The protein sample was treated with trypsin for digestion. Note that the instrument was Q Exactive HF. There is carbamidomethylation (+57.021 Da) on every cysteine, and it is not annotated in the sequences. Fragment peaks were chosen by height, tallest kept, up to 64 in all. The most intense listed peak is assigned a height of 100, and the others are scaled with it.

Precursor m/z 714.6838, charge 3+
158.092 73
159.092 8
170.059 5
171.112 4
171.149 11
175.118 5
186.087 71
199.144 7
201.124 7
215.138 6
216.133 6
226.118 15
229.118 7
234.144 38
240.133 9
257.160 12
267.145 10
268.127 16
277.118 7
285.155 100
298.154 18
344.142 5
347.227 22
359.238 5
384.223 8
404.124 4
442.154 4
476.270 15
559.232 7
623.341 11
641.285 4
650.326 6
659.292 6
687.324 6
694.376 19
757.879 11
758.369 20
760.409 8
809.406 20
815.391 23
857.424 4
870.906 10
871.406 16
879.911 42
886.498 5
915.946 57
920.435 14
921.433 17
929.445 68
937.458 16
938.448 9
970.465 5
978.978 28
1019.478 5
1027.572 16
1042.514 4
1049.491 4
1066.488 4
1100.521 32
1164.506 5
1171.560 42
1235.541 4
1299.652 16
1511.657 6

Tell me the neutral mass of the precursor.
With 1.00728 as the proton mass, (m/z − 1.00728) × 3 = 2141.030 Da.

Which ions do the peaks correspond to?
y2 +SK 234.144
y3 +I 347.227
y4 +E 476.270
y5 +F 623.341
y6 +A 694.376
y7 +D 809.406
y8 +Q 937.458
y9 +Y 1100.521
y10 +A 1171.560
y11 +K 1299.652
y11++ 650.326
y13++ +SQ 757.879
y14++ +D 815.391
y15++ +E 879.911
y16++ +V 929.445
y17++ +V 978.978
b2 +NA 186.087
b3 +V 285.155
b4 +V 384.223
b10 1042.514
y2-H2O 216.133
y8-NH3 920.435
y15-H2O++ 870.906
y17-NH3++ 970.465
b3-H2O 267.145
b3-NH3 268.127
a2 158.092
a3 257.160
int AV 171.112
int VV-CO 171.149
int VV 199.144
int IS 201.124
int VE 229.118
int FE 277.118
int VED 344.142
y15-H2O++ iso1 871.406

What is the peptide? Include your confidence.
NAVVEDSQKAYQDAFEISK 99%

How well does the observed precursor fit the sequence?
Theoretical m/z = 714.6832, thus error = +0.9 ppm.

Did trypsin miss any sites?
The peptide has 1, after K9.

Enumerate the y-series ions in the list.
y2, y3, y4, y5, y6, y7, y8, y9, y10, y11, y13, y14, y15, y16 and y17.